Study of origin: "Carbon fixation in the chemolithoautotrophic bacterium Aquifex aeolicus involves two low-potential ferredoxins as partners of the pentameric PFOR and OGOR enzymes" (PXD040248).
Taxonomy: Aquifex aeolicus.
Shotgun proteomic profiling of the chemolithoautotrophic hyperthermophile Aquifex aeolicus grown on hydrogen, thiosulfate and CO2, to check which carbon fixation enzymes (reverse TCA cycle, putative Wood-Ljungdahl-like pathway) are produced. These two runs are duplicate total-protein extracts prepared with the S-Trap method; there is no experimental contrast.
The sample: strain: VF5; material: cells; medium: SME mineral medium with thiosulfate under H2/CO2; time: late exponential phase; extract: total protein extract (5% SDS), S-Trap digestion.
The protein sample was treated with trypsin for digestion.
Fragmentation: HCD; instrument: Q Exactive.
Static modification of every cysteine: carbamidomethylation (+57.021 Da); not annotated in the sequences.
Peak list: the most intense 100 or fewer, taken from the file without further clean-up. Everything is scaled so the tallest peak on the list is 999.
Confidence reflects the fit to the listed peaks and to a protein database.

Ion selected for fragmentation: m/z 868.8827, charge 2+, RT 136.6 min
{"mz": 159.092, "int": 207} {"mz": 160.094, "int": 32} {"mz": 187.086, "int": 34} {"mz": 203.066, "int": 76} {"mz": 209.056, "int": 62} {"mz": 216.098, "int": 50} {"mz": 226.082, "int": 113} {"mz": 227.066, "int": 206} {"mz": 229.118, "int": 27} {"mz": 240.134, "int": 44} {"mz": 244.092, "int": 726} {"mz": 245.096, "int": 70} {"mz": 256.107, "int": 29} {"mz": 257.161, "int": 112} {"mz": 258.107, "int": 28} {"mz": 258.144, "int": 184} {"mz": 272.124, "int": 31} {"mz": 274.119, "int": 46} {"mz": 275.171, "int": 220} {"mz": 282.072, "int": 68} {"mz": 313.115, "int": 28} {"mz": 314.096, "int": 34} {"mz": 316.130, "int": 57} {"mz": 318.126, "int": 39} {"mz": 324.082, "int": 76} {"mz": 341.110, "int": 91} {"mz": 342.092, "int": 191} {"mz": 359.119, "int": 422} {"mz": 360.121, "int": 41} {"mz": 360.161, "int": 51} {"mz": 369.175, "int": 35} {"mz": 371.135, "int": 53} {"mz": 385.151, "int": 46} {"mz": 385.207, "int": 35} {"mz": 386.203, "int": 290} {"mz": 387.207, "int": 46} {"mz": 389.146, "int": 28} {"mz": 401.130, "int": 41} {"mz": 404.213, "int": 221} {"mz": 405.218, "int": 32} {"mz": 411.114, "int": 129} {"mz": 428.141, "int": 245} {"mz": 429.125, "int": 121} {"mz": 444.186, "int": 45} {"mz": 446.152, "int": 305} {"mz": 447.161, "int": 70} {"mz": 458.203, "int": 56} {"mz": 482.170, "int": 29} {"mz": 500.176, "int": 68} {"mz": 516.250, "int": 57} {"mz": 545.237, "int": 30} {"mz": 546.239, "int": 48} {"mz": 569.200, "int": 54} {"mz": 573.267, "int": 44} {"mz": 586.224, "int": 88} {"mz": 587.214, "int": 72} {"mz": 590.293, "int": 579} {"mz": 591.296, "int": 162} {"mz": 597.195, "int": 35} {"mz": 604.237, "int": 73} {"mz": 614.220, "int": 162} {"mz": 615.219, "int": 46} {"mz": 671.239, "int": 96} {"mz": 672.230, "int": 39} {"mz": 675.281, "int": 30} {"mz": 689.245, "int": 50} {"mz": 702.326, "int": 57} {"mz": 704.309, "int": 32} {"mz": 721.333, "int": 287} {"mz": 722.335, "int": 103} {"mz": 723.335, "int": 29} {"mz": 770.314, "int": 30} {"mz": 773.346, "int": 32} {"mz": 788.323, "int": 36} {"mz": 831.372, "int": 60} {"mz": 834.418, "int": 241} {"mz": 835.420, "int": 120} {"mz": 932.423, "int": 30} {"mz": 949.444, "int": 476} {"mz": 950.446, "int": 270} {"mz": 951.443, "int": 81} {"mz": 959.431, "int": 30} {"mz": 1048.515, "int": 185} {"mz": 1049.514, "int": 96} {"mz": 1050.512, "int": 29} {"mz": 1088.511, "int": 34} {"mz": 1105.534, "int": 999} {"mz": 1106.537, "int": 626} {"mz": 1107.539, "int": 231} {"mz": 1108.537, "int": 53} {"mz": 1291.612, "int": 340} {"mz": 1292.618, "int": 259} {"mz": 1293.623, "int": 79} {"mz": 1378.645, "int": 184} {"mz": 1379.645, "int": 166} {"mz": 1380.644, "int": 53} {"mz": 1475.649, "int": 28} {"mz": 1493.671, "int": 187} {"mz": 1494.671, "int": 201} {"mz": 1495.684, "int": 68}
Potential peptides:
#1 DQDSWGVDLMWEQK (0.99)
Modified residues: none
Elemental formula: C76H109N19O26S
Precursor error: -0.2 ppm
Bond coverage: 11 of 13
Protein match: Porin (aq_1862, O67714)
Measured neutral mass: 1735.751 Da
Order taken from the database: D1-Q2, Q13-K14
Peaks accounted for: y9 = 1105.534; b2 = 244.092; y9+i = 1106.537; y4 = 590.293; y7 = 949.444; b3 = 359.119; y10 = 1291.612; b4 = 446.152; y3-H2O = 386.203; y5 = 721.333; y7+i = 950.446; y10+i = 1292.618; b4-H2O = 428.141; y6 = 834.418; y9+2i = 1107.539; y3 = 404.213; y2 = 275.171; immonium W = 159.092; b2-NH3 = 227.066; y12+i = 1494.671; b3-NH3 = 342.092; y12 = 1493.671; y8 = 1048.515; y2-NH3 = 258.144; y11 = 1378.645; y11+i = 1379.645; y4+i = 591.296; b5-H2O = 614.220; b4-NH3 = 429.125; y6+i = 835.420; b2-H2O = 226.082; y2-H2O = 257.161; y5+i = 722.335; b6-H2O = 671.239; y8+i = 1049.514; b3-H2O = 341.110; y7+2i = 951.443; y10+2i = 1293.623; int DS = 203.066; b2+i = 245.096; y12+2i = 1495.684; int WE = 316.130; y8-NH3^2 = 516.250; int WGVD = 458.203; int DSW-H2O = 371.135; y9+3i = 1108.537; y11+2i = 1380.644; int DLM = 360.161; a2 = 216.098; b6 = 689.245; int DLMW = 546.239; int SW = 274.119; y3-H2O+i = 387.207; b5-H2O+i = 615.219; int WEQ = 444.186; y4-NH3 = 573.267; b3+i = 360.121; int MW = 318.126; b6-NH3 = 672.230; b7 = 788.323; int GVDL = 385.207; y9-NH3 = 1088.511; y3+i = 405.218; immonium W+i = 160.094; y5-NH3 = 704.309; int GVD = 272.124; b7-H2O = 770.314; y7-NH3 = 932.423; y8+2i = 1050.512; y5+2i = 723.335; int SW-H2O = 256.107; int DSW = 389.146; int EQ = 258.107; y12-H2O = 1475.649; int DL = 229.118